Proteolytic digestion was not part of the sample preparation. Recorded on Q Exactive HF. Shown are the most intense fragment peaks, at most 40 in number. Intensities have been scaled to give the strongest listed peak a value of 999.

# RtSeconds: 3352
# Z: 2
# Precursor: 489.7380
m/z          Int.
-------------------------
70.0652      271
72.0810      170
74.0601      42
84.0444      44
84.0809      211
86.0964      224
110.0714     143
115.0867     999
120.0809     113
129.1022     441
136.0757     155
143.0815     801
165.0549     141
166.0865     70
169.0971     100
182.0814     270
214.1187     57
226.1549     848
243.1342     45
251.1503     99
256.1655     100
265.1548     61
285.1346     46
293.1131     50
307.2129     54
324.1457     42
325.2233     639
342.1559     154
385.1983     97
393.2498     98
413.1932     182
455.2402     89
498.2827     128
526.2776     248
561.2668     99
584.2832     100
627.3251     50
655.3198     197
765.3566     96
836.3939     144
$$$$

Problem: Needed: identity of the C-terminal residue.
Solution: Tyrosine, i.e. Y.

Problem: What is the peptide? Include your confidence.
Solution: AAAGFHLEY
P(correct): 0.99

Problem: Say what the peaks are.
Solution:
84.0444 imm(E-18)
86.0964 imm(L/I)
110.0714 imm(H)
115.0867 a2
120.0809 imm(F)
136.0757 imm(Y)
143.0815 b2
182.0814 y1
214.1187 b3
293.1131 y2-18
342.1559 internal-GFH
413.1932 internal-AGFH
455.2402 internal-GFHL
561.2668 y4
765.3566 y6
836.3939 y7

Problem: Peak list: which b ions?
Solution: b2 and b3.

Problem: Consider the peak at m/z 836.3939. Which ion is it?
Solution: Peak m/z 836.3939 -> y7: the last 7 residues (AGFHLEY), charge 1+.